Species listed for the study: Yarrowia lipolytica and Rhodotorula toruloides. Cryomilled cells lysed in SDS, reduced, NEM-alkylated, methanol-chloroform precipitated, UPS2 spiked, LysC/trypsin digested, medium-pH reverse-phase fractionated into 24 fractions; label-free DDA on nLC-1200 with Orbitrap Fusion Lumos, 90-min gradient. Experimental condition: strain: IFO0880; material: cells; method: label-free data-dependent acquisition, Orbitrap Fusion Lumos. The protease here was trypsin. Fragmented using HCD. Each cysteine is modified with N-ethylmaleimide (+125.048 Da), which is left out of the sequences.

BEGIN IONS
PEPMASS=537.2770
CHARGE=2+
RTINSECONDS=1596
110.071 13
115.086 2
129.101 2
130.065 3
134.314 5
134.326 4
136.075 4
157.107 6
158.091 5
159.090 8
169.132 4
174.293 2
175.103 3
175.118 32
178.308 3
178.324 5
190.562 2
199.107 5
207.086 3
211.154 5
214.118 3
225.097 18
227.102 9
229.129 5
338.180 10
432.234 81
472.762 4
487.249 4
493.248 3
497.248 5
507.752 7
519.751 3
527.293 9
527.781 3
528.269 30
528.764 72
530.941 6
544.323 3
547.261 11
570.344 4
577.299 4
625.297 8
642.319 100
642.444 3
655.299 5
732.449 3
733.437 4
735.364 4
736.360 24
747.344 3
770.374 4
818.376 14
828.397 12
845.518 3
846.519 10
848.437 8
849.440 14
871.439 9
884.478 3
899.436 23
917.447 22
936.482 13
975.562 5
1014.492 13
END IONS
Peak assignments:
| m/z | ion |
|---|---|
| 175.118 | y1 |
| 432.234 | y3 |
| 547.261 | y4 |
| 747.344 | y6 |
| 818.376 | y7 |
| 917.447 | y8 |
| 527.293 | b5 |
| 642.319 | b6 |
| 828.397 | b7 |
| 899.436 | b8 |
| 157.107 | y1-18 |
| 158.091 | y1-17 |
| 229.129 | y2-17 |
| 625.297 | b6-17 |
| 871.439 | a8 |
| 528.269 | p-18^2+ |
| 528.764 | p-17^2+ |
| 159.090 | immonium W |
Best hit: RVAAEDWAR (high)
Mods: none
Formula: C46H72N16O14
Monoisotopic mass: 1072.5414 Da
Explained intensity: 63%
Bond coverage: 7 of 8
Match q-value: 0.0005
Observed mass: 1072.539 Da
Residues the ladder does not order: A4-E5